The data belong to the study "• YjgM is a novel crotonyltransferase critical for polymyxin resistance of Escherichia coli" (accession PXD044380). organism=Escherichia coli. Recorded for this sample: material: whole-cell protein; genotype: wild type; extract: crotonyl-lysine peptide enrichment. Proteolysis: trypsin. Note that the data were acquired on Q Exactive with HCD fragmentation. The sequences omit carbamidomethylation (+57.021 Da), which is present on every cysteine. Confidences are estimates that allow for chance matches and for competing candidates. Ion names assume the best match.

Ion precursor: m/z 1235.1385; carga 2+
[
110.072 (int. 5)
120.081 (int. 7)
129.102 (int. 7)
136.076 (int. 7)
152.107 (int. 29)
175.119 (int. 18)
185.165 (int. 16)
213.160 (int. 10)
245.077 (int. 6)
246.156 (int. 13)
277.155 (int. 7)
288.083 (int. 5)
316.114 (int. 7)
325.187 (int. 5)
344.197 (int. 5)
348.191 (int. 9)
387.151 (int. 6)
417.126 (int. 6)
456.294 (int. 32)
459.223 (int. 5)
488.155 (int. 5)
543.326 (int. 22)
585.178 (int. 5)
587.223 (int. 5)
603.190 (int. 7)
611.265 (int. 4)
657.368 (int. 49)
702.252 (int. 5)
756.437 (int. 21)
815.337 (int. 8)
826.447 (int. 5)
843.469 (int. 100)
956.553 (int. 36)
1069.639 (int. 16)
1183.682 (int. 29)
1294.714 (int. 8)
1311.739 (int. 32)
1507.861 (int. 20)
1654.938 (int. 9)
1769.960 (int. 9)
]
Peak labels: {"175.12": "y1", "246.16": "y2", "456.29": "y4", "543.33": "y5", "657.37": "y6", "756.44": "y7", "843.47": "y8", "956.55": "y9", "1069.64": "y10", "1183.68": "y11", "1311.74": "y12", "1507.86": "y13", "1654.94": "y14", "1769.96": "y15", "213.16": "b2", "815.34": "b8", "826.45": "y8-NH3", "1294.71": "y12-NH3", "611.27": "b6-H2O", "185.17": "a2", "245.08": "internal-DE", "288.08": "internal-GDD", "316.11": "internal-DEA", "325.19": "internal-K[Crotonyl]Q", "344.20": "internal-FK[Crotonyl]", "387.15": "internal-VGDD", "417.13": "internal-GDDE", "459.22": "internal-DFK[Crotonyl]", "120.08": "imm F"}
Suggested sequence: IVGDDEADFK[Crotonyl]QNLISVNSPIAR
Match probability: 99%
PTMs: crotonylation on K10 | Chemical formula: C108H173N29O37 | Mass error: +3.1 ppm | Bond coverage: 15 of 21 | From protein: Transcription elongation factor GreA (greA, P0A6W7) | Residues: 107-128 | Taxon: Escherichia coli | Measured neutral mass: 2468.262 Da